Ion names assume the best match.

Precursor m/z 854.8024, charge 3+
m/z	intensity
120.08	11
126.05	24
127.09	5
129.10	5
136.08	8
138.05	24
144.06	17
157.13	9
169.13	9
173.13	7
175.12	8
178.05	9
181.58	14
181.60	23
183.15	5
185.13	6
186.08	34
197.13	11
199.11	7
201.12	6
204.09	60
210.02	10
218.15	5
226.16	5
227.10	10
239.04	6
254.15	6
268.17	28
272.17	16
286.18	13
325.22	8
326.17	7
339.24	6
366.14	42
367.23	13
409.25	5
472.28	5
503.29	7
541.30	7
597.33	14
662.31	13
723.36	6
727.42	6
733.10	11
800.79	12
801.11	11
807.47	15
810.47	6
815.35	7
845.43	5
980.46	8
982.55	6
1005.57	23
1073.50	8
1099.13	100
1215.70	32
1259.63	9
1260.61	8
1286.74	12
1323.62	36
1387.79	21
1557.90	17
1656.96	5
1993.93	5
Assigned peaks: 175.12 is y1; 272.17 is y2; 597.33 is y5; 807.47 is y7; 1005.57 is y9; 503.29 is y9 2+; 1215.70 is y11; 1286.74 is y12; 1387.79 is y13; 1557.90 is y15; 1656.96 is y16; 254.15 is b3; 541.30 is b6; 810.47 is b9; 982.55 is b11; 129.10 is a2; 226.16 is a3; 138.05 is oxonium HexNAc fragment; 144.06 is oxonium HexNAc fragment; 186.08 is oxonium HexNAc-H2O; 204.09 is oxonium HexNAc; 366.14 is oxonium HexHexNAc; 733.10 is Y0 3+; 800.79 is Y1 3+; 1099.13 is Y0 2+; 169.13 is PV-CO internal; 173.13 is TV-CO internal; 197.13 is PV internal; 199.11 is PT internal; 201.12 is TV internal; 227.10 is EP internal; 268.17 is ITA-H2O internal; 286.18 is ITA internal; 326.17 is PVE internal; 409.25 is PLPT internal
Interpretation: VGPVSTVGITAPLPTPLPVEPR, carrying O-linked sugar of composition HexNAc1Hex1 (+365.132 Da) at an undetermined site
Confidence in the match: 90%

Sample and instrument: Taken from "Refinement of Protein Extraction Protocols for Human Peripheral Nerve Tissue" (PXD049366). The sample was taken from Homo sapiens. Experimental condition: material: sural nerve tissue, fresh frozen; extract: RIPA buffer then 8 M urea, Bullet Blender; dose: 600 µg tissue. enzyme=trypsin. The peptide ions were fragmented by HCD; the mass spectrometer was Orbitrap Eclipse.